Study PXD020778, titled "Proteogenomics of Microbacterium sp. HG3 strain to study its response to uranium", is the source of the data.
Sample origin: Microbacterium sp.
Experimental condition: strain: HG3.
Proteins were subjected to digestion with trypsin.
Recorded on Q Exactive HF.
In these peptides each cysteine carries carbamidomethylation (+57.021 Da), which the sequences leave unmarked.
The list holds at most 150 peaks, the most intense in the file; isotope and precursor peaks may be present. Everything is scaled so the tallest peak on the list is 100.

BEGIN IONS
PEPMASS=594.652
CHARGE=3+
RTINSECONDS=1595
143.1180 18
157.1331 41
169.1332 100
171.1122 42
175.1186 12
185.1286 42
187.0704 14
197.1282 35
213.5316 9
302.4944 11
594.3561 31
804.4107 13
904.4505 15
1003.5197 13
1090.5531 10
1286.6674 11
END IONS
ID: LGEPVPVSVAVHNHGNR
Est. probability: 90%
Other candidates: none close
Formula: C77H124N26O23 | Calculated mass: 1780.9333 Da | Cleavages seen: 6 of 16 | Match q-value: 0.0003 | Order not shown by the fragments: L1-G2, E3-V5, P6-V7, A10-N16
Annotation:
* 143.1180 = a2
* 171.1122 = b2
* 175.1186 = y1
* 804.4107 = b16^2
* 904.4505 = y8
* 1003.5197 = y9
* 1090.5531 = y10
* 1286.6674 = y12